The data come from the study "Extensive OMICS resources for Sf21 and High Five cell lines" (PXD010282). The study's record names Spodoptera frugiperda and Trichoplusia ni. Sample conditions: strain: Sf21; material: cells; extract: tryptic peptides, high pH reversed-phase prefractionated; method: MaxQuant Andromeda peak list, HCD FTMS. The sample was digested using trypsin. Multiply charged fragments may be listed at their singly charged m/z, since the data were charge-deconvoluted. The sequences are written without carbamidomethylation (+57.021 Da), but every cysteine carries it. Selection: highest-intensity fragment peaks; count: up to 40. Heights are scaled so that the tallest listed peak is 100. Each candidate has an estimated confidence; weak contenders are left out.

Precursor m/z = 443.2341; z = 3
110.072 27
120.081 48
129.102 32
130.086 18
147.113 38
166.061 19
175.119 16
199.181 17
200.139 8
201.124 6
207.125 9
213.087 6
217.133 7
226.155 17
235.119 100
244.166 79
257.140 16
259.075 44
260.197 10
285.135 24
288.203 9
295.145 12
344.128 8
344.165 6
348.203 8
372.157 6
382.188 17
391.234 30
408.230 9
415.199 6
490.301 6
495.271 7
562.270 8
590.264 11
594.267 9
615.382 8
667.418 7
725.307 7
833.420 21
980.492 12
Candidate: IPHFPDMVFPK 0.99
Elemental formula: C65H94N14O14S; Mass error: +0.8 ppm; Explained intensity: 53%; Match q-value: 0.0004; Measured neutral mass: 1326.680 Da
Identified fragments:
m/z 110.072: imm(H)
m/z 120.081: imm(F)
m/z 129.102: y1-H2O
m/z 130.086: y1-NH3
m/z 147.113: y1
m/z 226.155: y2-H2O
m/z 244.166: y2
m/z 344.128: int(PDM)
m/z 348.203: b3
m/z 382.188: int(PHF)
m/z 391.234: y3
m/z 490.301: y4
m/z 495.271: b4
m/z 590.264: int(PDMVF)
m/z 594.267: int(PHFPD)
m/z 725.307: int(PHFPDM)
m/z 833.420: y7
m/z 980.492: y8